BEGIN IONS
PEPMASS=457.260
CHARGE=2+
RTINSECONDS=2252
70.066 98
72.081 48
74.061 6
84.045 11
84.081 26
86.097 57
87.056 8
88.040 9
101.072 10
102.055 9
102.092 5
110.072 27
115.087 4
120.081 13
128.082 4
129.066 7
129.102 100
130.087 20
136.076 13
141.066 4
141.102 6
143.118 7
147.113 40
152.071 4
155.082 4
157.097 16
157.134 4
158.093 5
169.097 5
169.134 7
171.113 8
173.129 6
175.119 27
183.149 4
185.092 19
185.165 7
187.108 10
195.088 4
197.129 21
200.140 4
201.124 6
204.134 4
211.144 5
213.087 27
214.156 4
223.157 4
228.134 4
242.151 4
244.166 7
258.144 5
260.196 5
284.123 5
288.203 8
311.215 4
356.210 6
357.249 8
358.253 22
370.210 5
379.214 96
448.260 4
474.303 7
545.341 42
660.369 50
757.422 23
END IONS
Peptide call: GVPDAK[Carboxymethyl]IR - likely, 75%; alternatively other - long shot, 25%
Fragment matches: a2+ 129.10 | imm(P) 70.07 | y6++ 379.21 | imm(L/I) 86.10 | y5+ 660.37 | imm(V) 72.08 | y4+ 545.34 | y1+ 175.12 | int PD 213.09 | y6+ 757.42 | int VP 197.13 | int PD-CO 185.09 | b2+ 157.10 | imm(D) 88.04 | y2+ 288.20 | y3+ 474.30 | int VP-CO 169.13 | int AK[Carboxymethyl] 258.14 | int PDA 284.12 | y1-NH3+ 158.09

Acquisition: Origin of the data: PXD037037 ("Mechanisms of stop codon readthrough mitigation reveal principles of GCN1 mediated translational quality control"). Organisms in this study: Caenorhabditis elegans and Homo sapiens. Enzyme: trypsin. Spectra were recorded on Q Exactive HF using HCD fragmentation.